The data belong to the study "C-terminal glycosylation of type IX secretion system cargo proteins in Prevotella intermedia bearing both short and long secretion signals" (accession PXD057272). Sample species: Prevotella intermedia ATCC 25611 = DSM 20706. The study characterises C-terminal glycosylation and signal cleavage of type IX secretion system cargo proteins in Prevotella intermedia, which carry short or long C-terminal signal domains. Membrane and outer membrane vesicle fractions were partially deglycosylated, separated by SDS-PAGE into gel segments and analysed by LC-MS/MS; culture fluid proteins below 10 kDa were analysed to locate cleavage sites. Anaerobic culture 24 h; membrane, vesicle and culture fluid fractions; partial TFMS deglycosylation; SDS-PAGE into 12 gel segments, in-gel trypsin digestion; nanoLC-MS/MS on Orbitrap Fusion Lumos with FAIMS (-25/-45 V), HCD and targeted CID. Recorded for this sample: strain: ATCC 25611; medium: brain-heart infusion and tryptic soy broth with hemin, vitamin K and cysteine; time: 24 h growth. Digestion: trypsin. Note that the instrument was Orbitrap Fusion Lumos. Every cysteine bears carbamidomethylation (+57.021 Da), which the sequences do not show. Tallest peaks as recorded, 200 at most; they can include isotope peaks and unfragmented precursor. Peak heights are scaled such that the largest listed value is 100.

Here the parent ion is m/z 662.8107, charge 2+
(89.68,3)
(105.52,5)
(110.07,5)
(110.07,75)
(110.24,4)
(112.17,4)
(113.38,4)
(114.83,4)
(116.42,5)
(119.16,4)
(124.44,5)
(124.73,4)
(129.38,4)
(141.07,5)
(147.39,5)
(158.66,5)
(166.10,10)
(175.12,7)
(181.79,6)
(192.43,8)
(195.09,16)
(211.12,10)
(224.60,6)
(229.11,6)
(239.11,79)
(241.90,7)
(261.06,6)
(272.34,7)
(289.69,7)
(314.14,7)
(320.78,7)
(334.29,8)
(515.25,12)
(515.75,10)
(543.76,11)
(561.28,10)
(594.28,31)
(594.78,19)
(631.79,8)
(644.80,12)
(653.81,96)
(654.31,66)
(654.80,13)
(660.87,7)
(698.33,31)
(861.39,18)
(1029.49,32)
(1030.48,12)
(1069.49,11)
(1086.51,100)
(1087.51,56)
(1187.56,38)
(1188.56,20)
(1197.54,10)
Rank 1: HTGPAYHTNNGR, firm, 99%
Monoisotopic mass: 1323.6068 Da
Explained intensity: 77%
Backbone bonds with an ion: 7 of 11
Fragment assignments: 175.12 y(1); 561.28 y(5); 698.33 y(6); 861.39 y(7); 1029.49 y(9); 515.25 y(9)²⁺; 1086.51 y(10); 543.76 y(10)²⁺; 1187.56 y(11); 594.28 y(11)²⁺; 239.11 b(2); 1069.49 y(10)-NH3; 211.12 a(2); 653.81 p-H2O²⁺; 110.07 imm H; 515.75 y(9)²⁺ 13C; 594.78 y(11)²⁺ 13C; 654.31 p-H2O²⁺ 13C; 1030.48 y(9) 13C; 1087.51 y(10) 13C; 1188.56 y(11) 13C